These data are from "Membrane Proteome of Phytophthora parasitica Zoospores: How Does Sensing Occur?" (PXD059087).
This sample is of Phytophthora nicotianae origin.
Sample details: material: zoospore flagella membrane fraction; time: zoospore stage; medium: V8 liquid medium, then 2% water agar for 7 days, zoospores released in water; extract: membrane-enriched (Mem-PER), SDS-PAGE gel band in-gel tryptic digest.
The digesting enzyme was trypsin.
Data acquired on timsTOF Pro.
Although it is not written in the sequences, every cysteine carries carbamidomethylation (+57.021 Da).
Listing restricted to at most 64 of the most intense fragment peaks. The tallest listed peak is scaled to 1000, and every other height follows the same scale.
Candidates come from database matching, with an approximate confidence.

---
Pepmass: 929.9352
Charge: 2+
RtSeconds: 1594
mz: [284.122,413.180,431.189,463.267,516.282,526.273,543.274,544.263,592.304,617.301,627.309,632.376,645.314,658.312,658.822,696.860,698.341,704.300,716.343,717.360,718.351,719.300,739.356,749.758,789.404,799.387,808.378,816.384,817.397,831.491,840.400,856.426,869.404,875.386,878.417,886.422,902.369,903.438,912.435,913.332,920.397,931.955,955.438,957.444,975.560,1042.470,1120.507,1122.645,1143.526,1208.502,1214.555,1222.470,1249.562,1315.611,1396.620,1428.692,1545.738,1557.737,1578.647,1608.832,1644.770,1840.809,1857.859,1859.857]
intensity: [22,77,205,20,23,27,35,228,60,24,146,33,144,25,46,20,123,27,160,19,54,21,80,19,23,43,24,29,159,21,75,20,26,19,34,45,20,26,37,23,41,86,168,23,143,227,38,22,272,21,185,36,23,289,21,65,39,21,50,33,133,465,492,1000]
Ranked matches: {"DVSEITATSDTFETNTK": 0.99}
Mass error: +4.2 ppm | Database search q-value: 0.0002 | Termini: one end was not made by the enzyme
Marked peaks: 284.12 = b3-18, 544.26 = b5, 592.30 = y5, 627.31 = b6-18, 645.31 = b6, 658.31 = y12^2, 698.34 = b7-18, 716.34 = b7, 739.36 = y6, 789.40 = a8, 799.39 = b8-18, 817.40 = b8, 840.40 = y7, 886.42 = b9-18, 955.44 = y8, 1042.47 = y9, 1120.51 = b11, 1143.53 = y10, 1214.56 = y11, 1249.56 = b12-18, 1315.61 = y12, 1396.62 = b13, 1428.69 = y13, 1557.74 = y14, 1644.77 = y15